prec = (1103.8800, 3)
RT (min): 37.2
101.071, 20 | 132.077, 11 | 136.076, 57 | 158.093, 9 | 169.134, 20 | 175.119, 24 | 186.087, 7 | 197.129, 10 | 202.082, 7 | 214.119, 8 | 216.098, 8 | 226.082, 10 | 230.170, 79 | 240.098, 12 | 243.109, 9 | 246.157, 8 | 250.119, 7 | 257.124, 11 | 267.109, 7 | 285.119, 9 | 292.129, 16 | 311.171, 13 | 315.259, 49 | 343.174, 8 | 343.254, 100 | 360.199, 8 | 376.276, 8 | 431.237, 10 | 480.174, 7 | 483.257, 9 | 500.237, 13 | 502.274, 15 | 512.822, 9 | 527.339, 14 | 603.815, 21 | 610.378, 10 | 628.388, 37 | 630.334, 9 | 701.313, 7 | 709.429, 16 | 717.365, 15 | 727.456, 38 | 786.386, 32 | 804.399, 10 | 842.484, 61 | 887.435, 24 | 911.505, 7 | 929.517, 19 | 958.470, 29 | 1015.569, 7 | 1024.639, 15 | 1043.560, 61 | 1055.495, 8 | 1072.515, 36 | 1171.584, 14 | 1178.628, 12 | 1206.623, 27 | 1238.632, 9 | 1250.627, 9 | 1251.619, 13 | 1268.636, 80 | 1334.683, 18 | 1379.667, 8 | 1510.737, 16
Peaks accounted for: 101.071 [immonium Q], 136.076 [immonium Y], 158.093 [y1-NH3], 169.134 [int(PV-CO)], 175.119 [y1], 186.087 [int(NA)], 197.129 [int(PV)], 202.082 [int(SN)], 214.119 [int(VN)], 216.098 [int(QS)], 230.170 [tag ion], 243.109 [int(NQ)], 246.157 [y2], 257.124 [int(QQ)], 292.129 [int(YQ)], 311.171 [int(PVN)], 315.259 [a1], 343.174 [y3-NH3], 343.254 [b1], 360.199 [y3], 431.237 [y4], 480.174 [int(DSNY)], 500.237 [int(PSTVD)], 502.274 [y5], 527.339 [b3], 610.378 [b4-H2O], 628.388 [b4], 630.334 [y6], 717.365 [y7], 727.456 [b5], 786.386 [y8-H2O], 804.399 [y8], 842.484 [b6], 887.435 [y9-CH4SO], 911.505 [b7-H2O], 929.517 [b7], 958.470 [y10-CH4SO], 1015.569 [a8], 1043.560 [b8], 1072.515 [y11-CH4SO], 1171.584 [y12-CH4SO], 1178.628 [a9], 1206.623 [b9], 1268.636 [y13-CH4SO], 1334.683 [b10], 1510.737 [y15-CH4SO]
Likeliest peptide: [+229.1629]-IPSTVDSNYQQSSVNQPVNAM[+15.9949]SSQAANAR
Confidence in the match: likely
Close rivals: [+229.1629]-IPSTVDSNYQQSSVNQP[+15.9949]VNAMSSQAANAR - long shot
Too few site-determining ions to place the modification firmly.
Neutral mass: 3308.618 Da

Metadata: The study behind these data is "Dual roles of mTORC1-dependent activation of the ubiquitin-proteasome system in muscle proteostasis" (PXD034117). The sample is from Mus musculus. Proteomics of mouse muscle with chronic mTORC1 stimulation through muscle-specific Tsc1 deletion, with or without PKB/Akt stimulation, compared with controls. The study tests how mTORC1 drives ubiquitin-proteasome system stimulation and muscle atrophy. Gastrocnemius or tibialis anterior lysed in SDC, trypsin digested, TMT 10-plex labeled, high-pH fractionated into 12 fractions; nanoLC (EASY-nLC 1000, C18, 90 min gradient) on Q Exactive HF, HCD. The peptides come from proteins digested with trypsin. Mass spectrometer: Q Exactive HF.